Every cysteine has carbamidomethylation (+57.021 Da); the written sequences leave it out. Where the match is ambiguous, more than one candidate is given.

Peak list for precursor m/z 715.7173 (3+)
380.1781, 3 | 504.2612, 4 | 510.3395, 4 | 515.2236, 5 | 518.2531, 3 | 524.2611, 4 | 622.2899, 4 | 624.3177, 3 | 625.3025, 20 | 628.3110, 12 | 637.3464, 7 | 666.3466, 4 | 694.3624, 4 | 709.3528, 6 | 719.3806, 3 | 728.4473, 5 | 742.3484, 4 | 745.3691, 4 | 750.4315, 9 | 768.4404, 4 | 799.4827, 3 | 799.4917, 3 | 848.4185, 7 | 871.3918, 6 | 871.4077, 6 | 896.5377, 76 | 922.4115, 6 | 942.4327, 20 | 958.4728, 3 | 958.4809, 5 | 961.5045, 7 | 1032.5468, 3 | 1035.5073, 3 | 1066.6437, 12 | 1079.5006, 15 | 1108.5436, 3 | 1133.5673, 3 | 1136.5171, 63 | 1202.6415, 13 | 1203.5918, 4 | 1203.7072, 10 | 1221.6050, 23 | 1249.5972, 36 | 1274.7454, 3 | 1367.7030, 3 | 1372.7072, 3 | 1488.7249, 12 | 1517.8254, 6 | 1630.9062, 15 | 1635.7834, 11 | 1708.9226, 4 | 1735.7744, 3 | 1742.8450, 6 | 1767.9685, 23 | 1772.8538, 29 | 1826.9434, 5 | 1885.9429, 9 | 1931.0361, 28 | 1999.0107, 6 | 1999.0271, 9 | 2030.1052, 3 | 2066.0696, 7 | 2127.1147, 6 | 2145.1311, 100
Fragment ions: {"parent": 2145.1311, "y8": 896.5377, "b10": 1136.5171, "b11": 1249.5972, "b16": 1772.8538, "y17": 1931.0361, "a11": 1221.6050, "y16": 1767.9685, "b11 2+": 625.3025, "b8": 942.4327, "b9": 1079.5006, "y15": 1630.9062, "y10": 1066.6437, "b5": 628.3110, "b14": 1488.7249, "b15": 1635.7834, "y11": 1203.7072, "b17": 1885.9429, "int. PAAFHL": 637.3464, "b7": 871.3918, "y14": 1517.8254, "b13 2+": 709.3528, "b18": 1999.0107, "y6": 728.4473, "b4": 515.2236, "y4": 510.3395, "b6": 742.3484, "int. PAAFH": 524.2611, "y18": 2030.1052, "y12": 1274.7454, "y7": 799.4827}
Candidate peptides: {"DVYHLNEAHGLPAAFHLLK": "99%"}
Modified residues: none | Elemental formula: C100H149N27O26 | Theoretical neutral mass: 2144.1167 Da | Mass error: +6.2 ppm | Intensity explained: 79% | Bond coverage: 18 of 18 | Residues the ladder does not order: none

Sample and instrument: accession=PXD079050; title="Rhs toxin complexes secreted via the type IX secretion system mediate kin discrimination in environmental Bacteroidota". This one is from Chryseobacterium nematophagum. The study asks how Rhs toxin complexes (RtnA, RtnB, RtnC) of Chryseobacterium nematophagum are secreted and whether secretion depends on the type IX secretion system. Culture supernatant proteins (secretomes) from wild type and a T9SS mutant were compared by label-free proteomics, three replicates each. Sample conditions: material: culture supernatant (secreted proteins); time: overnight culture; extract: TCA precipitation. Digestion protease: trypsin. The mass spectrometer was timsTOF HT.